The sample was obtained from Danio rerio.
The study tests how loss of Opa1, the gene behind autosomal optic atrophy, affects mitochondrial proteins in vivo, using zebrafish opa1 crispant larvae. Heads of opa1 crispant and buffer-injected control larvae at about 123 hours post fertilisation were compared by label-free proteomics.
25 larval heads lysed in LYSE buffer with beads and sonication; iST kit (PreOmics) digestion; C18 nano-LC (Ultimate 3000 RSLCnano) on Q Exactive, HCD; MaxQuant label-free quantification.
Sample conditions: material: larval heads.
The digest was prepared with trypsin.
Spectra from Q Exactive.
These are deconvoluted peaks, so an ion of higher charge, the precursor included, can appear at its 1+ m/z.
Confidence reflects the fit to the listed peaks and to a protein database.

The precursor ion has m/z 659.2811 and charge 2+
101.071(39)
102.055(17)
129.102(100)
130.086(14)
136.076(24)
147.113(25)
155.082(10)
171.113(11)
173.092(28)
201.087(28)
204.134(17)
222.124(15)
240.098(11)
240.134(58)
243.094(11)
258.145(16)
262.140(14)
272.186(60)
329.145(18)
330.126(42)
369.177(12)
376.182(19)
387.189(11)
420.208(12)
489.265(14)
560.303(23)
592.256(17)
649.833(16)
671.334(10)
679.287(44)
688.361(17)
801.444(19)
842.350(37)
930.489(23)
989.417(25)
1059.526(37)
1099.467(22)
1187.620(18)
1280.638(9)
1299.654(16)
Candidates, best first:
* AEQFYSGDTDGK (99%)
Mods: none
Monoisotopic mass: 1316.5521 Da
Backbone bonds with an ion: 8 of 11
Protein match: 2-oxoglutarate dehydrogenase complex component E1 (ogdha, A0A8M2BJT5)
Fragment annotation:
m/z 129.102: y1-H2O
m/z 679.287: y7
m/z 101.071: imm. Q
m/z 842.350: y8
m/z 201.087: b2
m/z 173.092: a2
m/z 989.417: y9
m/z 147.113: y1
m/z 136.076: imm. Y
m/z 1099.467: y10-H2O
m/z 329.145: b3
m/z 204.134: y2
m/z 592.256: y6
m/z 102.055: imm. E
m/z 130.086: y1-NH3
m/z 420.208: y4